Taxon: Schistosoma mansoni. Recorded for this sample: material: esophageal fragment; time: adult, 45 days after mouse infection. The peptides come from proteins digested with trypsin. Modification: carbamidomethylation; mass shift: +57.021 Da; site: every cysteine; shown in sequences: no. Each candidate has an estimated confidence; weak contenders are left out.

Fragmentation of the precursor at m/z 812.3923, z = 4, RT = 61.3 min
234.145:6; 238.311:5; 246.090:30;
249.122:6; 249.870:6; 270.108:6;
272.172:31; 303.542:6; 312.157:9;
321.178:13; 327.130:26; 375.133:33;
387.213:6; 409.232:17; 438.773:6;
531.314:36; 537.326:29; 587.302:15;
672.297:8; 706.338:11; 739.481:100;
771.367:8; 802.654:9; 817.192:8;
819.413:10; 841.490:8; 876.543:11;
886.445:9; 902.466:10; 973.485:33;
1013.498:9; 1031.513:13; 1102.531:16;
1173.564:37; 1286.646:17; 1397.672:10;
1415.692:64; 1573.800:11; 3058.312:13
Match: SITGNSAESITPDNPTFVELAESYADKHPR
Probability correct: 90%
Modifications: none
Elemental formula: C140H216N38O51
Monoisotopic mass: 3245.5477 Da
Mass error: -2.3 ppm
Bonds covered: 8 of 29
Protein match: Carboxypeptidase N catalytic chain (A0A3Q0KU19)
Residues: 231-260
Taxon: Schistosoma mansoni
Peaks accounted for: 272.172 y2; 327.130 int. PDN; 409.232 y3; 537.326 y4; 672.297 int. PDNPTF; 973.485 y8; 1102.531 y9; 1173.564 y10; 1286.646 y11; 1397.672 y12-H2O; 1415.692 y12